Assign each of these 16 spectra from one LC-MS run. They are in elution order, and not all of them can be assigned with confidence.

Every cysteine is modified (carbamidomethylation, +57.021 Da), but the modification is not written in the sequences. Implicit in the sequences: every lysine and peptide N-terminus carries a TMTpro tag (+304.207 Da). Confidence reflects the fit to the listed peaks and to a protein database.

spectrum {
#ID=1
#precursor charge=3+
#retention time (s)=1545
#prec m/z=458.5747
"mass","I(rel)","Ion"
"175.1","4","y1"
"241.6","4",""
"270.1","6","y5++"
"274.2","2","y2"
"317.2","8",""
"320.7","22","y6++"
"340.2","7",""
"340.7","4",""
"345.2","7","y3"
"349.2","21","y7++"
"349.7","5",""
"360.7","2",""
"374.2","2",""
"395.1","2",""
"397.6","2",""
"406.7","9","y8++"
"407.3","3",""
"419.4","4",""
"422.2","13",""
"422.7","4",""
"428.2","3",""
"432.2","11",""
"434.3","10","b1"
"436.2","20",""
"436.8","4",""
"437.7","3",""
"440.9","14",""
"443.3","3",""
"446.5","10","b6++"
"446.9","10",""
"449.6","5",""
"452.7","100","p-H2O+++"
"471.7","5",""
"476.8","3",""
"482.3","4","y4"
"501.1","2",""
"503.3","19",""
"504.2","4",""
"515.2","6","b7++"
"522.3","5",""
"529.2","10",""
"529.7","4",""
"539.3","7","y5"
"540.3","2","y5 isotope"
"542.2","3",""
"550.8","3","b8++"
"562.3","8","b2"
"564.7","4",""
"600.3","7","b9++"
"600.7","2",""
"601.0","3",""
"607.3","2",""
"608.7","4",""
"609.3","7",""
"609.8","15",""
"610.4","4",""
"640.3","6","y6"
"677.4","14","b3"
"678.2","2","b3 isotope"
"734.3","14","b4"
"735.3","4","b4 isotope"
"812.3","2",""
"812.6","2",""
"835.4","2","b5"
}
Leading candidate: EQN[Deamidated]GTGHAVR (99%)
Calculated monoisotopic mass: 1372.7020 Da; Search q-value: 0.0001; From protein: Bifunctional protein GlmU (glmU, A0ABY3WSI0); Taxon: Streptomyces formicae

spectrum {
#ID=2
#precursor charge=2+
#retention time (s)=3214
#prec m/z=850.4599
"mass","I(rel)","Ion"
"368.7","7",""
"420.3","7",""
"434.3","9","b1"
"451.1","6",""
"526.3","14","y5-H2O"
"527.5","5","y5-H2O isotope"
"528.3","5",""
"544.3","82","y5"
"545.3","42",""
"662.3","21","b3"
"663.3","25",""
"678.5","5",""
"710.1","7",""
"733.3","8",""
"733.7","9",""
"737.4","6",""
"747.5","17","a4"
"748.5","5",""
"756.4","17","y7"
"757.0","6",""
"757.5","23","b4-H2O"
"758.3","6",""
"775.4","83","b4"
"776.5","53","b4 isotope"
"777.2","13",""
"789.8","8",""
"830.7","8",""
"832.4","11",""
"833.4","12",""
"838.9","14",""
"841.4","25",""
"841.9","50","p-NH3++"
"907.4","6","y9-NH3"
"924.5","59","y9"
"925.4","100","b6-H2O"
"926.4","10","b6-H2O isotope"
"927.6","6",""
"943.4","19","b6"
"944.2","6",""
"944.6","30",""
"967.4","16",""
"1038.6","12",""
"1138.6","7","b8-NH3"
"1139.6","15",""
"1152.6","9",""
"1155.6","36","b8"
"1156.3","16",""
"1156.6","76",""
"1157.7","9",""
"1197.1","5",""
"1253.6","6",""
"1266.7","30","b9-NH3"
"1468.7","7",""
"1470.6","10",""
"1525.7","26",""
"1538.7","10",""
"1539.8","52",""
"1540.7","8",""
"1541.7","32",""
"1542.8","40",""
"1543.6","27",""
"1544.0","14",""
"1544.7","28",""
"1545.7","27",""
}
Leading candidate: ENNLPAPDQGALR as its M+1 isotope (65%); ENN[Deamidated]LPAPDQGALR (15%); anything else (20%)
A deamidated peptide is hard to tell from a heavier isotope of the unmodified one.

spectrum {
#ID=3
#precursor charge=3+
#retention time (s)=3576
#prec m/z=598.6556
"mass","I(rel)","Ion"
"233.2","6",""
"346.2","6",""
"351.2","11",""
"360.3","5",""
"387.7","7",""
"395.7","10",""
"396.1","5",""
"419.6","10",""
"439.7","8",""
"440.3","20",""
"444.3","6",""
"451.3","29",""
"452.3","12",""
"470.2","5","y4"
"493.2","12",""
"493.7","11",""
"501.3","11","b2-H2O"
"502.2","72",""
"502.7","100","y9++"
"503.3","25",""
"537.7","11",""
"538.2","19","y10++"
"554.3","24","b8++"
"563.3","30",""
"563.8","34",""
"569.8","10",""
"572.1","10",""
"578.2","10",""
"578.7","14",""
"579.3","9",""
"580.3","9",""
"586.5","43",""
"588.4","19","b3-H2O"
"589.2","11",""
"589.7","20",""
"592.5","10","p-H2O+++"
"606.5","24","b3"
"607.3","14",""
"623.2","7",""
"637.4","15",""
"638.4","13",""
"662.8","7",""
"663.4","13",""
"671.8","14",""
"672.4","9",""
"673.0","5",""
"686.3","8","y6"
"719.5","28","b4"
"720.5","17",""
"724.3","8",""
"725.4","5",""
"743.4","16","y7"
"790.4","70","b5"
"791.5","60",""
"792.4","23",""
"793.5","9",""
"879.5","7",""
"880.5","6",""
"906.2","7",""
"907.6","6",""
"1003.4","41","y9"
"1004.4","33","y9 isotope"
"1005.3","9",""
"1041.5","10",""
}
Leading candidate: ITSIAPYGTDHASR as its M+1 isotope (99%)
Calculated monoisotopic mass: 1791.9440 Da; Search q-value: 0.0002; From protein: Nucleic acid/nucleotide deaminase of polymorphic system toxin (KY5_3319c, A0A291QA14); Taxon: Streptomyces formicae

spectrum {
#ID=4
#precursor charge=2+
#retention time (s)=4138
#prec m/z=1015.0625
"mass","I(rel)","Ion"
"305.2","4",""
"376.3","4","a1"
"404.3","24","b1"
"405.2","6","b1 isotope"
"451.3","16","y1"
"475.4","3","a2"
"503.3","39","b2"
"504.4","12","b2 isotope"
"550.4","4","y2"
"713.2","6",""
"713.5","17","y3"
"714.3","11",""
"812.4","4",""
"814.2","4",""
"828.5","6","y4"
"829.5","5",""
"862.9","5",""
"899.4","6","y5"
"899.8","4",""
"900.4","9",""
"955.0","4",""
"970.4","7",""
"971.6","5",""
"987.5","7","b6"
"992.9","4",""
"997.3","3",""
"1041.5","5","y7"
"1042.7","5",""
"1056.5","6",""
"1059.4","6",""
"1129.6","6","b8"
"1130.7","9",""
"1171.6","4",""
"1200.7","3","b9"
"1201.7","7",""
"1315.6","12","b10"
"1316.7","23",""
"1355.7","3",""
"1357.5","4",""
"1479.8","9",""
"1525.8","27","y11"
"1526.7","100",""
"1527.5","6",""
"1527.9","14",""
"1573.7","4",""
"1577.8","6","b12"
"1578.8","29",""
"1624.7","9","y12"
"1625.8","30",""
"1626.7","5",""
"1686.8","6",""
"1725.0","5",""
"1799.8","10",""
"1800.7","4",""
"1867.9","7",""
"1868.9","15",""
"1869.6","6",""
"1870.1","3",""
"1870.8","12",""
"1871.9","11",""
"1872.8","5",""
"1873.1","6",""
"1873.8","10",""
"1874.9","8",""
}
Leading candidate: VVPEEEAAADYVK as its M+1 isotope (99%)
Calculated monoisotopic mass: 2027.1072 Da; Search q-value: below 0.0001; From protein: Dihydroorotate dehydrogenase (quinone) (pyrD, A0A291Q438); Taxon: Streptomyces formicae

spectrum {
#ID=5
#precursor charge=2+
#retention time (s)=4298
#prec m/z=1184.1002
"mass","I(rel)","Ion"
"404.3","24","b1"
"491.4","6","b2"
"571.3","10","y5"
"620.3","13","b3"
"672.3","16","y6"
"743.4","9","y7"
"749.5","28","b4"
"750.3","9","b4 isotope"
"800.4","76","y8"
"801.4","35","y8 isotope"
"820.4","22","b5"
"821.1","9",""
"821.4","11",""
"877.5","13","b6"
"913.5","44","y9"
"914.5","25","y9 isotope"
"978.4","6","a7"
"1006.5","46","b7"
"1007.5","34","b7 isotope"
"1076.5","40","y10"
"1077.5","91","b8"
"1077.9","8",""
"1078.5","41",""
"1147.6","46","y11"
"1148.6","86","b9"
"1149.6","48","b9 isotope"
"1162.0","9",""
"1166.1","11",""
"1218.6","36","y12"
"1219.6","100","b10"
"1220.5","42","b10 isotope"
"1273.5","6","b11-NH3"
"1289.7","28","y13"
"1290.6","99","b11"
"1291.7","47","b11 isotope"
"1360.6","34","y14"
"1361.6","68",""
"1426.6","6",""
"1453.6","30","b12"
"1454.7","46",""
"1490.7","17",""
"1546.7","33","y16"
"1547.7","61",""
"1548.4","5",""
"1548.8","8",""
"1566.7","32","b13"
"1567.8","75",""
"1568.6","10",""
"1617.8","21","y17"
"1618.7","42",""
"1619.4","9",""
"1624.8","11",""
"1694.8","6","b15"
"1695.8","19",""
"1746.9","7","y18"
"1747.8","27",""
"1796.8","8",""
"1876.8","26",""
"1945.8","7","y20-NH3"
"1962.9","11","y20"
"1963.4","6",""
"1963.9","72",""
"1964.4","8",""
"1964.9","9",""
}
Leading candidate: VSEEAGEAAAAYIGATGQNPR as its M+1 isotope (99%)
Calculated monoisotopic mass: 2365.1835 Da; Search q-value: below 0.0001; From protein: NTP pyrophosphohydrolase MazG putative catalytic core domain-containing protein (KY5_2578, A0A291Q7U5); Taxon: Streptomyces formicae

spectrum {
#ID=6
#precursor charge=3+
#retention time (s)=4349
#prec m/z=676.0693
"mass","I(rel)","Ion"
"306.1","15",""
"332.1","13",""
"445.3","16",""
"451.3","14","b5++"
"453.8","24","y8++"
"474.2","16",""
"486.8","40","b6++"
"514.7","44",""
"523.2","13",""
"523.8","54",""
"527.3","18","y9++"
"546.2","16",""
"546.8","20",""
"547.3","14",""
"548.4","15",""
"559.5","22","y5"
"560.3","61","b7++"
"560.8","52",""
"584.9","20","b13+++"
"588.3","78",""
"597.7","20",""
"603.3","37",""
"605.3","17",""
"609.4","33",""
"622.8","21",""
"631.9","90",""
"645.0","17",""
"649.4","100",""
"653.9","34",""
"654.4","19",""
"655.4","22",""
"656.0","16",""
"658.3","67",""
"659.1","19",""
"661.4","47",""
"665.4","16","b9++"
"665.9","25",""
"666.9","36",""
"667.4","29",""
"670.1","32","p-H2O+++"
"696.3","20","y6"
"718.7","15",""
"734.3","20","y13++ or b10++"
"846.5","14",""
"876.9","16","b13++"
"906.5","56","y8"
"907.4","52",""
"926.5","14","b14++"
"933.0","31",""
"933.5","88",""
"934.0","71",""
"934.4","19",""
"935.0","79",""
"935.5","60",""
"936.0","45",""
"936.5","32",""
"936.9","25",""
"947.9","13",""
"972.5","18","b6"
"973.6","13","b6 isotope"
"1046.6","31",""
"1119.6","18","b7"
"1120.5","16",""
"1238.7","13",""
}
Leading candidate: RPTELAFPLHTLAVR as its M+1 isotope (98%)
Calculated monoisotopic mass: 2024.1856 Da; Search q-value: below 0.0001; From protein: MutT-like protein (KY5_1124c, A0A291Q3F6); Taxon: Streptomyces formicae

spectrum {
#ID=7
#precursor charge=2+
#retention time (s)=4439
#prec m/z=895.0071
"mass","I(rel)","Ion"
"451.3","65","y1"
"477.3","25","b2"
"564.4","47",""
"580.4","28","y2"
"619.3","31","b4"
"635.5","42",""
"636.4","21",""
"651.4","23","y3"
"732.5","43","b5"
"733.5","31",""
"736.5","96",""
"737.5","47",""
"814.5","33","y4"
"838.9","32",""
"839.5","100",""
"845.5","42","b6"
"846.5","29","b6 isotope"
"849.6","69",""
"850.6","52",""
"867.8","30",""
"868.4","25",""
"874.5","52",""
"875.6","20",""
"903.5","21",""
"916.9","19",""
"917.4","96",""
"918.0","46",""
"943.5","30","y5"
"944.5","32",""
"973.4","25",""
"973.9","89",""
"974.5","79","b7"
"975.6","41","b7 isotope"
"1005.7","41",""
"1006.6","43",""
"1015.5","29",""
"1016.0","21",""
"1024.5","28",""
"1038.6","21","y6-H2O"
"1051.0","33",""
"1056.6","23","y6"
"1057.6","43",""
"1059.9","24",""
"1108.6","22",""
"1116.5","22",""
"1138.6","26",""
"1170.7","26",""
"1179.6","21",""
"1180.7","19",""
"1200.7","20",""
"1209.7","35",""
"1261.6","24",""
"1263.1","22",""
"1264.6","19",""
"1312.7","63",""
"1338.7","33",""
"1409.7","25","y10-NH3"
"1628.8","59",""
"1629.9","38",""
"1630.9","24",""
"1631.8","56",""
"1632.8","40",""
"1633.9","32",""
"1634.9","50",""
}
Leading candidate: GDAALIEYAEK as its M+1 isotope (90%)
Calculated monoisotopic mass: 1786.9962 Da; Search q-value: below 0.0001; From protein: Histidinol dehydrogenase (hisD, A0ABY3WVM9); Taxon: Streptomyces formicae

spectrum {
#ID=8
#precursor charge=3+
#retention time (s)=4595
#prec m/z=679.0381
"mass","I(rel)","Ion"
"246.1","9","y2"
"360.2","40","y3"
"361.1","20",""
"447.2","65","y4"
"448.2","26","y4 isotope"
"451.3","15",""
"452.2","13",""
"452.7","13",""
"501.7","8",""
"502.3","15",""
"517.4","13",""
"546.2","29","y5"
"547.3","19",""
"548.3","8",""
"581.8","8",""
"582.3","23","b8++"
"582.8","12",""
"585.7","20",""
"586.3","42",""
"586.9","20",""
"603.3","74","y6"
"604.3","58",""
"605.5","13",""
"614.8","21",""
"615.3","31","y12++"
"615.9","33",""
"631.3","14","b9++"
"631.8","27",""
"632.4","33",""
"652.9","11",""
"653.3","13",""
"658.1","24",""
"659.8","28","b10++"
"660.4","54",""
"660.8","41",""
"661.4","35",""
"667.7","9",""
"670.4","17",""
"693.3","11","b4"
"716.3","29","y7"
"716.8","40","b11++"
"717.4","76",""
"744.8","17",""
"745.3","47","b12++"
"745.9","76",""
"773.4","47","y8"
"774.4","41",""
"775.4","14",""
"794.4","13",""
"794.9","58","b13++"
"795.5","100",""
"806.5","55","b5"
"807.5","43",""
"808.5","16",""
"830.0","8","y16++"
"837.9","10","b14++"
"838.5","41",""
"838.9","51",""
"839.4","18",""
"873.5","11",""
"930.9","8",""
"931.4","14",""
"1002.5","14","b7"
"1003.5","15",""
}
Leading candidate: ATTDLPVCVGLGVSNAR as its M+1 isotope (98%)
Calculated monoisotopic mass: 2033.0900 Da; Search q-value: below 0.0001; From protein: Tryptophan synthase alpha chain (trpA, A0A291Q5F0); Taxon: Streptomyces formicae

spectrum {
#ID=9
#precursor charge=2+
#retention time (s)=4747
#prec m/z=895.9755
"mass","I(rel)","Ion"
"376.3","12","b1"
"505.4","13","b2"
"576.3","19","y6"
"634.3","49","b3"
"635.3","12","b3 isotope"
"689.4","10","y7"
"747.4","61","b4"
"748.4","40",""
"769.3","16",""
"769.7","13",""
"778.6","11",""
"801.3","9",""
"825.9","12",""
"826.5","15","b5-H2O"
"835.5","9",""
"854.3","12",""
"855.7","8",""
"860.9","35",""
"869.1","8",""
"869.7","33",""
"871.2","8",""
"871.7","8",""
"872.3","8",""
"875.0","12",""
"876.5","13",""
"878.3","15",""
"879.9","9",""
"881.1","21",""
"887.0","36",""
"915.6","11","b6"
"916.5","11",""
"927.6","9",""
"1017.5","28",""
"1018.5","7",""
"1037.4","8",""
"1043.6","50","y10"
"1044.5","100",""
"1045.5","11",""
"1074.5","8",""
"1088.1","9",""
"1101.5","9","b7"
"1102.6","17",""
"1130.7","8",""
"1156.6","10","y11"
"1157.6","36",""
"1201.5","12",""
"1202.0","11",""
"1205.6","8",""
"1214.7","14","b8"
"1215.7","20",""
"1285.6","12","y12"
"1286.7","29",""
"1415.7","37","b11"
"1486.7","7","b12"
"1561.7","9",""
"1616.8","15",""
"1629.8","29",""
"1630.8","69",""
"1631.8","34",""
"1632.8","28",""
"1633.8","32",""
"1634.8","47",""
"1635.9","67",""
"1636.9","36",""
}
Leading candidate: AEELPAWIGGSAER as its M+1 isotope (99%)
Calculated monoisotopic mass: 1788.9331 Da; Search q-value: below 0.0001; From protein: Putative MerR-family transcriptional regulator (KY5_3481, A0A291Q9X5); Taxon: Streptomyces formicae

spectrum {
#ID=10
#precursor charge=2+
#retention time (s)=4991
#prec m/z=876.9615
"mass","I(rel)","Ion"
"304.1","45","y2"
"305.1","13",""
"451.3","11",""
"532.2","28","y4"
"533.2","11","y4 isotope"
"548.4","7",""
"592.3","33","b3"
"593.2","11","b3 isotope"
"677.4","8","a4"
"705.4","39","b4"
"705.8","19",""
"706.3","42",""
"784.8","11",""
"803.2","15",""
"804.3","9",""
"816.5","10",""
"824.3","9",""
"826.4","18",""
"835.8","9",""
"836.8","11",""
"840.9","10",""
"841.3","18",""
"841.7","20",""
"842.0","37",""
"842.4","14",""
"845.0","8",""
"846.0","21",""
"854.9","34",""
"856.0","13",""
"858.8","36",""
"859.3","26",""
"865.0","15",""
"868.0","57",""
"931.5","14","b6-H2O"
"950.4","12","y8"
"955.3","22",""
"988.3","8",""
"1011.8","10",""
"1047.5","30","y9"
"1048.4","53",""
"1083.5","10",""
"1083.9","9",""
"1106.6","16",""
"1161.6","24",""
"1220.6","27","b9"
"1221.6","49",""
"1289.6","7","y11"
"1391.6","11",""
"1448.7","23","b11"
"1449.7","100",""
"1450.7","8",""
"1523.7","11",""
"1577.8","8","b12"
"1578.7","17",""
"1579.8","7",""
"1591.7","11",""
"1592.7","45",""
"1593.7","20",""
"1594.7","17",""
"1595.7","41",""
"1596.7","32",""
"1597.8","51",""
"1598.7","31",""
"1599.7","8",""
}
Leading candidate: GTELPFGVDLDER as its M+1 isotope (99%)
Calculated monoisotopic mass: 1750.9062 Da; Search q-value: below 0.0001; From protein: NADH-dependent dihydrogenase (KY5_7291, A0A291QKS5); Taxon: Streptomyces formicae

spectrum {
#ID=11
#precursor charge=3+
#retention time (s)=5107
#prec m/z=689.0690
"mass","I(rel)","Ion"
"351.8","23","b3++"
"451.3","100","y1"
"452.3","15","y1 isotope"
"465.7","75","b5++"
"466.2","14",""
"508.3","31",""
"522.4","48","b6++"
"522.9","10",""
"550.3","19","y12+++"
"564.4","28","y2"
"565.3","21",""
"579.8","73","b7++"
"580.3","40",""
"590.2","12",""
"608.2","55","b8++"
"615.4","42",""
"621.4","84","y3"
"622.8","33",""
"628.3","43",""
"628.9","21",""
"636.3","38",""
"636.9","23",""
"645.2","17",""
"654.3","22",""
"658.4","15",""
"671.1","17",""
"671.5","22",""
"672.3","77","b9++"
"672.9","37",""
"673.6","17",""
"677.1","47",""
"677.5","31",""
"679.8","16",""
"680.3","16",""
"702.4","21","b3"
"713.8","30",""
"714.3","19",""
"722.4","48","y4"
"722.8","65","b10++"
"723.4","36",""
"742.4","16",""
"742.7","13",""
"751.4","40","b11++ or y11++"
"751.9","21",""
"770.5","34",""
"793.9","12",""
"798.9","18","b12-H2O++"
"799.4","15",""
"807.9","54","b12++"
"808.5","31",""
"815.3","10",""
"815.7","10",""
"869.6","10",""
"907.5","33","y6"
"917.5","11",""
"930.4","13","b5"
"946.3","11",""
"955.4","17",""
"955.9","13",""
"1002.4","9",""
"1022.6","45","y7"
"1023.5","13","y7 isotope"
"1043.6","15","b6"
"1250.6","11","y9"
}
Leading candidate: LFHIDLN[Deamidated]GQTGIK (99%)
Calculated monoisotopic mass: 2064.1865 Da; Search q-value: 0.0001; From protein: Xylose isomerase (xylA, A0A291Q1V4); Taxon: Streptomyces formicae

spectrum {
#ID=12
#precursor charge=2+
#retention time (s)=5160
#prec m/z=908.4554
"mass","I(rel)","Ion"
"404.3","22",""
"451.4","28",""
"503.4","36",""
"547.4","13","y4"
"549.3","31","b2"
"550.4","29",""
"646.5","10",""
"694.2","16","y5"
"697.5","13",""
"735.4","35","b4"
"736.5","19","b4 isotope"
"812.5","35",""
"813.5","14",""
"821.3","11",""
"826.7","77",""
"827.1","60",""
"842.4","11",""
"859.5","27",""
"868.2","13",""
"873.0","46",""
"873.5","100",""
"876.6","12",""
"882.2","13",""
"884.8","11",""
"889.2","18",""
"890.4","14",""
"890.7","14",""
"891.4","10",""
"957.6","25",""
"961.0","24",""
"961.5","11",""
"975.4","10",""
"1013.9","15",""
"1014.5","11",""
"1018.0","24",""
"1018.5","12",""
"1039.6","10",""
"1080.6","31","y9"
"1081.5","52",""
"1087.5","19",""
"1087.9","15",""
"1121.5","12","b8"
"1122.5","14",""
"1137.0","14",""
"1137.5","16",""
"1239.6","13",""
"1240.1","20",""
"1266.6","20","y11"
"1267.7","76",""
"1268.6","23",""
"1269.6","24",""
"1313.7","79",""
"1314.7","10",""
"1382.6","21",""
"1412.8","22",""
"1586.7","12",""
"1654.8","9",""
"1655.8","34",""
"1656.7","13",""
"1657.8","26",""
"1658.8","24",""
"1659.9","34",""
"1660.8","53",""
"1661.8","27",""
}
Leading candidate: EDGEPAAFFPFQR as its M+1 isotope (35%); anything else (65%)

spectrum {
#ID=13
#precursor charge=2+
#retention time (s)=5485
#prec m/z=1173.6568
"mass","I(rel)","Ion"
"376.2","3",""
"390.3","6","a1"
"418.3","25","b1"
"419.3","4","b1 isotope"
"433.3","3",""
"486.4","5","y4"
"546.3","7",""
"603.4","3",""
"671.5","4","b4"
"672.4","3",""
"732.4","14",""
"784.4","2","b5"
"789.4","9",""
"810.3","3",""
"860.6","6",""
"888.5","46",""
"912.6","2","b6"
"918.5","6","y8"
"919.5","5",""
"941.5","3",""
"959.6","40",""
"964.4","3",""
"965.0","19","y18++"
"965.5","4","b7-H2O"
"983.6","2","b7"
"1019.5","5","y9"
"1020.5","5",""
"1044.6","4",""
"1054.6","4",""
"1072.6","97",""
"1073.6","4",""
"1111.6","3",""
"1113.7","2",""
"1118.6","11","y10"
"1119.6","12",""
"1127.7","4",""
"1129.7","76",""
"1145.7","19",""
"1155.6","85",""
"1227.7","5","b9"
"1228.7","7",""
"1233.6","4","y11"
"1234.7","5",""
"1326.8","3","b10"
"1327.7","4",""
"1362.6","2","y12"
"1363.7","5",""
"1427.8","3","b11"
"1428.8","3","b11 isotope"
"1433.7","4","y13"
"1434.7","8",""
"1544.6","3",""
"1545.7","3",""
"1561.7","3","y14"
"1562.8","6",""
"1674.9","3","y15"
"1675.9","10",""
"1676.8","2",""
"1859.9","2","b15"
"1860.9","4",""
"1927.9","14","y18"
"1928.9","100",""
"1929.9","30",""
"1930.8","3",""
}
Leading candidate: IPGVIQAEDVTGPYDVIVR as its M+1 isotope (90%)
Calculated monoisotopic mass: 2344.2963 Da; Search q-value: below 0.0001

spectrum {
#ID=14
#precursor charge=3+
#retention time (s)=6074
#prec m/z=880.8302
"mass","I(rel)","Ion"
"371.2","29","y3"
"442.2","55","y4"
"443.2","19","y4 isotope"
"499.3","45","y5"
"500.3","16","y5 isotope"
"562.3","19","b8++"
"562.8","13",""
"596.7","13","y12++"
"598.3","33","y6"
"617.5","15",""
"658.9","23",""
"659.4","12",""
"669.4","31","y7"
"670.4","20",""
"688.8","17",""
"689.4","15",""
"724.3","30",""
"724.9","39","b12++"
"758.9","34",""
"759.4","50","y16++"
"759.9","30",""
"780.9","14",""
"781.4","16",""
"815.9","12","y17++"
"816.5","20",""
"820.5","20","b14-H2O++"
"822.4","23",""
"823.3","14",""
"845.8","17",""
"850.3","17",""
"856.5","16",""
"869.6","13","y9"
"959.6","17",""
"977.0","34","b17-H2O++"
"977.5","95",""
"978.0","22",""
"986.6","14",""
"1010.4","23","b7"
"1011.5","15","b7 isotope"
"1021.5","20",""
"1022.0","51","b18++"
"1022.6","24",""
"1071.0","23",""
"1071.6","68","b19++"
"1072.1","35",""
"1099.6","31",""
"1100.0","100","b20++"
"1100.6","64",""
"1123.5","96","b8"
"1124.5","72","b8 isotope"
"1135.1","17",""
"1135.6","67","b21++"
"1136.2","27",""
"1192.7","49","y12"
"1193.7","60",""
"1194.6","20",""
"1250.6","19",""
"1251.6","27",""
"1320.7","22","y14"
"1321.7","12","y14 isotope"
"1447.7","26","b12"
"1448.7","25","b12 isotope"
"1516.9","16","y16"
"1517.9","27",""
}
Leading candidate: FGDEGAELPVGAPLLTVAVGAPVR as its M+1 isotope (90%)
Calculated monoisotopic mass: 2638.4655 Da; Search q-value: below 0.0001; From protein: Dihydrolipoamide acetyltransferase component of pyruvate dehydrogenase complex (KY5_4122, A0A291QBG0); Taxon: Streptomyces formicae

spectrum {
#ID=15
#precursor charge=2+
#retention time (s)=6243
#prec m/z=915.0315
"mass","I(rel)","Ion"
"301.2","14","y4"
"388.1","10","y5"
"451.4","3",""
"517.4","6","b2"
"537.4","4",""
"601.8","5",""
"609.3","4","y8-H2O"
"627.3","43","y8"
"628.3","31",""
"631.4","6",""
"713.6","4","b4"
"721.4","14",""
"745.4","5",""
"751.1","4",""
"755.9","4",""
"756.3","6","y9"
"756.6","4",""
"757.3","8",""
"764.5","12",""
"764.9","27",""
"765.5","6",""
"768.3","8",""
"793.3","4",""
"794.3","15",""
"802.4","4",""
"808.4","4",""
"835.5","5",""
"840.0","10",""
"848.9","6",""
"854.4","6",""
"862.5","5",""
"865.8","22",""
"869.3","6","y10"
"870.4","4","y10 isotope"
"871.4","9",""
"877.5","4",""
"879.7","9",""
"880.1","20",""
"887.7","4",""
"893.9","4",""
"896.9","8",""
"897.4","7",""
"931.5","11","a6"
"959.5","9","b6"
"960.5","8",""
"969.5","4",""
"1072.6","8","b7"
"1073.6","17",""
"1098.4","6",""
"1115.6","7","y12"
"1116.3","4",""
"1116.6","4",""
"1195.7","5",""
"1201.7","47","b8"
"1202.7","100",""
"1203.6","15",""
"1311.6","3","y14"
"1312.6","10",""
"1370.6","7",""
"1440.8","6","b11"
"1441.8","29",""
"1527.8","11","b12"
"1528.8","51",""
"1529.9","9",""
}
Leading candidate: VIPVFVLEPAASPAGG as its M+1 isotope (90%)
Calculated monoisotopic mass: 1827.0467 Da; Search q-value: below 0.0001; From protein: AclJ (KY5_7520, A0A291QLU5); Taxon: Streptomyces formicae

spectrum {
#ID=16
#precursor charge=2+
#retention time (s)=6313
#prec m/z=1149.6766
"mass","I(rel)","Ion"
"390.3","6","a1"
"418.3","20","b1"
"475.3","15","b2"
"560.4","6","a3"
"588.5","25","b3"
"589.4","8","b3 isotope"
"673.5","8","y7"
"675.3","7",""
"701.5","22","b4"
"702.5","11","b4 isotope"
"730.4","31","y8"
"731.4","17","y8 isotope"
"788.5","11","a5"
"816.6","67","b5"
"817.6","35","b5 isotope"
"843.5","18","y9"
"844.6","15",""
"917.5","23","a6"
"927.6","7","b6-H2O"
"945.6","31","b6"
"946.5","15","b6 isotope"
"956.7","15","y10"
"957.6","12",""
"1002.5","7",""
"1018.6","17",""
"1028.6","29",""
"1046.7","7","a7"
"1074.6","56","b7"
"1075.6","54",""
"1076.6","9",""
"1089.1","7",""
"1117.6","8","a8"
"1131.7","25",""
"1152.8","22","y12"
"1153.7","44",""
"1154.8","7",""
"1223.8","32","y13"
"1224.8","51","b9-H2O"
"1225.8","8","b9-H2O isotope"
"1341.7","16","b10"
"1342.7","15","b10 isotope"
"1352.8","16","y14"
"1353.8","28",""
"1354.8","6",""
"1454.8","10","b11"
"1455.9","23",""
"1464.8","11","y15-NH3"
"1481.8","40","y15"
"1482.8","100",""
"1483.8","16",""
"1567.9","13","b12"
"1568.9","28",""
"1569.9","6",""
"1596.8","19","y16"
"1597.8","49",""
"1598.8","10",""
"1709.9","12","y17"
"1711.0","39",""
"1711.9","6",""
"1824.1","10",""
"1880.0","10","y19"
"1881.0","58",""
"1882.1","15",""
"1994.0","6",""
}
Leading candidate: LGLLDEEAPVLLGGSVLAAR as its M+1 isotope (99%)
Calculated monoisotopic mass: 2296.3327 Da; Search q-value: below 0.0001; From protein: N-acetylglucosamine kinase of eukaryotic type (KY5_2804, A0A291Q869); Taxon: Streptomyces formicae

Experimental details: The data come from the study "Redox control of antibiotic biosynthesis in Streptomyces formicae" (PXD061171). The sample under study is from Streptomyces formicae. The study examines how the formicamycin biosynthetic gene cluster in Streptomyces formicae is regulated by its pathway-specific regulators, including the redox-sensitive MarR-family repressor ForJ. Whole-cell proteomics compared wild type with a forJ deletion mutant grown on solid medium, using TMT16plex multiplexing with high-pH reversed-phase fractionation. Sample details: material: whole-cell biomass; medium: SFM agar; time: 5 days growth. Proteins were subjected to digestion with trypsin. These are CID spectra acquired on Orbitrap Eclipse. Fragment tolerance: 0.5 m/z.